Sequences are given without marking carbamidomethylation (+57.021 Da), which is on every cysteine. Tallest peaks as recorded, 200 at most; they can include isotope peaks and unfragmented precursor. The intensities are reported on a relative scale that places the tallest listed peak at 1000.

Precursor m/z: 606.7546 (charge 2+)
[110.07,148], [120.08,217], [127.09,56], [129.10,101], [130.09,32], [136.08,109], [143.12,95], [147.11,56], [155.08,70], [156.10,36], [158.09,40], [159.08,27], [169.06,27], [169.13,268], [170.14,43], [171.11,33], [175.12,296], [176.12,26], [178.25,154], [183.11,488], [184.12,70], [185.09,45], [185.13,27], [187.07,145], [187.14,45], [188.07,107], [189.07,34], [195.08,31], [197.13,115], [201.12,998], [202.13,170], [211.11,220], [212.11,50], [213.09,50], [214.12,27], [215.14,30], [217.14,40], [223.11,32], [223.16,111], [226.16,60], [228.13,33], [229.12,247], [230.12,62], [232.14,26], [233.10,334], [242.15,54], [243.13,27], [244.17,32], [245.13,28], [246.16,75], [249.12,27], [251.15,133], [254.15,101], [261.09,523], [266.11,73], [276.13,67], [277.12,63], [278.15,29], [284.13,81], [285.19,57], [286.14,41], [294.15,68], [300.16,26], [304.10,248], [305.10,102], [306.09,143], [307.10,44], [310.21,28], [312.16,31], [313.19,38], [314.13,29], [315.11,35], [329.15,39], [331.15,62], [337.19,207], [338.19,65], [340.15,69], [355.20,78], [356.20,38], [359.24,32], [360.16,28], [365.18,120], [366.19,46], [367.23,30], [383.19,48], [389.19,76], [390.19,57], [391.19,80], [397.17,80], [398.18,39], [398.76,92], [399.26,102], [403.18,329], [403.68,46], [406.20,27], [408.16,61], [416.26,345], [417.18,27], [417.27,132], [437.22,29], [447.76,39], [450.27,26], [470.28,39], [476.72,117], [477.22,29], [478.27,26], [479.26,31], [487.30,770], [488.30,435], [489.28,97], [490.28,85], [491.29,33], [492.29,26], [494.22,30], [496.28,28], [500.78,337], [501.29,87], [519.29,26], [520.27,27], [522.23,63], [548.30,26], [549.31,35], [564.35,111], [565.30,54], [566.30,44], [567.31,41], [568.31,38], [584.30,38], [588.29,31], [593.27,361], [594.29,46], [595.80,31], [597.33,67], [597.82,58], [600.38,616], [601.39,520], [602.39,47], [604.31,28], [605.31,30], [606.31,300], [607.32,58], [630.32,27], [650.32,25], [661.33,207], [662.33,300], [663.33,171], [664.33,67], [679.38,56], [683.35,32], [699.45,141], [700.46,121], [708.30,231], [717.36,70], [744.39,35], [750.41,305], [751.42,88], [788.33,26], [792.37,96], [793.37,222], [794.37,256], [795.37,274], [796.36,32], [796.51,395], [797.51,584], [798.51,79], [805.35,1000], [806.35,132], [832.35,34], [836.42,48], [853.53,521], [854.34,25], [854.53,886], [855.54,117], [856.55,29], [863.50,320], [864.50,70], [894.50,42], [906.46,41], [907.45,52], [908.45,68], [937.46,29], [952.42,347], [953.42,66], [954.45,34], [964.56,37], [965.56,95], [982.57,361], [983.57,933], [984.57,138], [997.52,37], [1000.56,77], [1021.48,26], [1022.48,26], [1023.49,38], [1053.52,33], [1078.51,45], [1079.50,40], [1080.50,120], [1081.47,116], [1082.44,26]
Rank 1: MEFPDAMSER
Probability correct: 99%
Alternatives: -
Modified residues: none | Calculated monoisotopic mass: 1211.4951 Da | Backbone bonds with an ion: 8 of 9 | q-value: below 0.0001 | Neutral mass: 1211.495 Da | Order not fixed by the main ion series: S8-E9
Ion assignments:
- y7, 805.35
- b2, 261.09
- y5, 593.27
- y8, 952.42
- a2, 233.10
- y7(2+), 403.18
- y1, 175.12
- y6, 708.30
- imm(F), 120.08
- y7+i, 806.35
- y8(2+), 476.72
- y9, 1081.47
- PDA internal, 284.13
- y3, 391.19
- y8+i, 953.42
- y4, 522.23
- b3, 408.16
- y7(2+)+i, 403.68
- y1-NH3, 158.09
- y8(2+)+i, 477.22
- FPD internal, 360.16
- y1+i, 176.12
- y7-NH3, 788.33
Likely co-fragmented peptide: EVEGPVIAGLAR, 2+, precursor 605.84. Ions: b2 229.12, y2 246.16, y3 359.24, y4 416.26, y5 487.30, y6 600.38, y7 699.45, y8 796.51, y9 853.53, y10 982.57

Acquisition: Sample origin: Moorella thermoacetica ATCC 39073. Sample conditions: strain: ATCC 39073. The digesting enzyme was trypsin. MS/MS on Orbitrap Fusion Lumos, fragmentation by HCD.